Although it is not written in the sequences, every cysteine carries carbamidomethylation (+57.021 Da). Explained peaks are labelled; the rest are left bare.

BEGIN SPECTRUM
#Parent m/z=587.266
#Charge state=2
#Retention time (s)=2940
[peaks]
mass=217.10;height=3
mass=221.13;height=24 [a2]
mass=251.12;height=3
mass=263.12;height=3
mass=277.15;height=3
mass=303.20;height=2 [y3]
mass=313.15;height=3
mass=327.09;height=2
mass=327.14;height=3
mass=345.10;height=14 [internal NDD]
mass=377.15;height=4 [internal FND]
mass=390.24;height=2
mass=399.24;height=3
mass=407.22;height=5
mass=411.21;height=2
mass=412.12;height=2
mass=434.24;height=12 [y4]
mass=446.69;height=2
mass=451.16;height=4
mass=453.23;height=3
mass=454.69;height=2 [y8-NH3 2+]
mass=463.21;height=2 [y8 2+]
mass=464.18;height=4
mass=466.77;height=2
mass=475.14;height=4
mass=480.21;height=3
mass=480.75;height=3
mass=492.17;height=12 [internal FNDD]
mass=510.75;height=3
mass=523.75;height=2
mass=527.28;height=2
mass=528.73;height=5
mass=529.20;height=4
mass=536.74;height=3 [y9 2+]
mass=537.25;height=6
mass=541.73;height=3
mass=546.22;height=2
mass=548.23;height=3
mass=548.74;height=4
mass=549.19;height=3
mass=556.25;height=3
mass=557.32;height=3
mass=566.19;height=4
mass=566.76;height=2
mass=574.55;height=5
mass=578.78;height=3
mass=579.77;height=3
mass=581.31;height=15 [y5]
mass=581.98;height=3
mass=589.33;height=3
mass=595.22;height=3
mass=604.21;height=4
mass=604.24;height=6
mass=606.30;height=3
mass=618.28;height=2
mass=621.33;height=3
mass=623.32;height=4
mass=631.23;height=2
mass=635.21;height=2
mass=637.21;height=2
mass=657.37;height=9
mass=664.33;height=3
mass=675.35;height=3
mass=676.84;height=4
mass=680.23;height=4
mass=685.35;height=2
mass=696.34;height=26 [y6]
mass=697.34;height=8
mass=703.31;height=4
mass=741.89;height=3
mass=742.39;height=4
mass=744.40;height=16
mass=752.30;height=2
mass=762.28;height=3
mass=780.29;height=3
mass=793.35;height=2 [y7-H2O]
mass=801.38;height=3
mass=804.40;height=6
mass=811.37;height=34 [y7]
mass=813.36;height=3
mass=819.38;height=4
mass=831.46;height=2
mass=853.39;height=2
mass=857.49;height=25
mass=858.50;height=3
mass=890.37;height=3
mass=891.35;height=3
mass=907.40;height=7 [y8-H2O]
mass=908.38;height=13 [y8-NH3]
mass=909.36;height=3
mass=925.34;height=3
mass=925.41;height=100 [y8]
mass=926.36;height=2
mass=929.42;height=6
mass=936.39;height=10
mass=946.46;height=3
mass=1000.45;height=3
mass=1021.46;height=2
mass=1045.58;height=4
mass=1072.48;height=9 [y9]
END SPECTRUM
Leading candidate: TFNDDFMGVK
Match confidence: confident
Modified residues: none
Chemical formula: C52H76N12O17S
Theoretical neutral mass: 1172.5172 Da
Share of listed intensity explained: 47%
Bond coverage: 7 of 9
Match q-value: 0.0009
Precursor neutral mass: 1172.517 Da

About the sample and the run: The sample was prepared from Adineta vaga. Enzyme: trypsin. Which instrument? timsTOF Pro.